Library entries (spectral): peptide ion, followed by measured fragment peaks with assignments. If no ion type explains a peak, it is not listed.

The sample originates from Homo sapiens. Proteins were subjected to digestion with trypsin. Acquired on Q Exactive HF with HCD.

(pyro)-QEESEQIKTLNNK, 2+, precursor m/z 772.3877
<129.102, 999> "y(1)-H2O"
<130.086, 211> "y(1)-NH3"
<147.113, 245> "y(1)"
<241.082, 568> "b(2)"
<244.130, 190> "y(2)-NH3"
<261.156, 230> "y(2)"
<345.140, 313> "int(SEQ)"
<370.125, 292> "b(3)"
<375.199, 291> "y(3)"
<439.144, 145> "b(4)-H2O"
<457.156, 266> "b(4)"
<488.285, 116> "y(4)"
<568.189, 420> "b(5)-H2O"
<586.197, 180> "b(5)"
<589.329, 393> "y(5)"
<714.258, 224> "b(6)"
<717.424, 489> "y(6)"
<830.508, 502> "y(7)"
<1087.612, 193> "y(9)"
Est. probability: 99%